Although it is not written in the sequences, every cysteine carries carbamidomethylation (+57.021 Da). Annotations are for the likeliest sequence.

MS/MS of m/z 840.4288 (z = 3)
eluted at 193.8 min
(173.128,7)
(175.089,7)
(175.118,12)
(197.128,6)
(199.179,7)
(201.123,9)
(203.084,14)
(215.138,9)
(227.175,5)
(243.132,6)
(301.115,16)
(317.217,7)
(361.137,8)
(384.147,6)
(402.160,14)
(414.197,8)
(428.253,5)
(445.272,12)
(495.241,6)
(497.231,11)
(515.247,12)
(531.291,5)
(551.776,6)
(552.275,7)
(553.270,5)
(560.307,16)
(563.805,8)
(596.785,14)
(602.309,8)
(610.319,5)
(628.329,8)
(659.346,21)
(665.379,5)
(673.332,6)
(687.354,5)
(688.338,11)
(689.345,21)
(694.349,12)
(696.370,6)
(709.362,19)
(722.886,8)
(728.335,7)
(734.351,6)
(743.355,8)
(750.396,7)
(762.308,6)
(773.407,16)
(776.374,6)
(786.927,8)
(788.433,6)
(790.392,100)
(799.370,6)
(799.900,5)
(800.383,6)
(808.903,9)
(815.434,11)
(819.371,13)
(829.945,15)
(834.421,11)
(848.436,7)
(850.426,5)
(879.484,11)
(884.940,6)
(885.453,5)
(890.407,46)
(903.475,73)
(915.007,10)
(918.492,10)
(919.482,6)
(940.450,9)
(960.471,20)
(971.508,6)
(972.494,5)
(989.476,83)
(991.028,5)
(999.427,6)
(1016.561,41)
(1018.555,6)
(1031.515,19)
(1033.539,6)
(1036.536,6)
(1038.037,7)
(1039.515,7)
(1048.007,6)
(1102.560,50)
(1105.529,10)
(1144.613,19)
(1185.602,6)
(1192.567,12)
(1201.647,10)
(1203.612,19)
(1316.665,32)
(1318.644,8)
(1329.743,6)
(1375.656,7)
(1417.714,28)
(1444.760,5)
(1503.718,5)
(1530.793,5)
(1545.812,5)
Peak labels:
internal AM-28 175.089
internal LT-18 197.128
internal LI-28 199.179
internal AM 203.084
internal LT 215.138
internal LI 227.175
internal IE 243.132
internal N(deam)GQ 301.115
y3 317.217
internal TN(deam)GQ 402.160
internal N(deam)GQL 414.197
y4-17 428.253
y4 445.272
b9^2+ 495.241
b10^2+ 551.776
b10^2+ 13C 552.275
y5 560.307
y10-18^2+ 563.805
b11^2+ 602.309
b6 688.338
y6 689.345
y13^2+ 709.362
b14-18^2+ 743.355
y7 790.392
b15-18^2+ 799.900
b15-17^2+ 800.383
b15^2+ 808.903
y15^2+ 815.434
b7 819.371
prec-18^3+ 834.421
y8-18 885.453
b8 890.407
y8 903.475
b9 989.476
y9 1016.561
b10 1102.560
y10 1144.613
b11-18 1185.602
y11 1201.647
b11 1203.612
y12 1316.665
b12 1318.644
b13 1375.656
y13 1417.714
b14 1503.718
y14 1530.793
Best match: KAMIEDMAVLTN(deam)GQLITEDQGLK
Confidence in the match: 99%
Alternatives: nothing close
Monoisotopic mass: 2518.2659 Da; Precursor mass error: -0.5 ppm; Explained intensity: 64%; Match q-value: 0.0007; Measured neutral mass: 2518.265 Da; Stretches of unproven order: K1-D6, G21-K23

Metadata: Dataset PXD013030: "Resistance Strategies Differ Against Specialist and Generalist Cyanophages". Sample conditions: organism: Synechococcus; treatment: cyanophage infection. The digestion used trypsin. Spectra were recorded on Q Exactive using HCD fragmentation.